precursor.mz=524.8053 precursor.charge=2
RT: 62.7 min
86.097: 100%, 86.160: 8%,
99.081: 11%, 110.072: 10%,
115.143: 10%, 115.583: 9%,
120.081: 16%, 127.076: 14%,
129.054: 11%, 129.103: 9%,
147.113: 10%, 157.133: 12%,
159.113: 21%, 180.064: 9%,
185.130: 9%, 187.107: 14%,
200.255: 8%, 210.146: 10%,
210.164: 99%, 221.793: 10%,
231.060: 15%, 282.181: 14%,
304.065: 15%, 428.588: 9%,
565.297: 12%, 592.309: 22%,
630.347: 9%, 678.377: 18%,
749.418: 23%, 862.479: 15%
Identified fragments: {"147.11": "y1", "565.30": "y5", "678.38": "y6", "749.42": "y7", "187.11": "b2", "129.10": "y1-H2O", "282.18": "b3-H2O", "159.11": "a2", "86.10": "immonium L/I", "120.08": "immonium F"}
Plausible peptides:
* VSLAIEAFAK 99%
Modifications: none | Chemical formula: C49H81N11O14 | Mass error: -0.4 ppm | Cleavages seen: 5 of 9 | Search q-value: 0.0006 | Source protein: CCT-beta (TGME49_243710, A0A125YLE3) | Position in protein: 469-478 | Protein's organism: Toxoplasma gondii | Precursor neutral mass: 1047.596 Da

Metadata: Species sampled: Toxoplasma gondii. The proteins were cleaved with trypsin. MS/MS acquired on Q Exactive HF.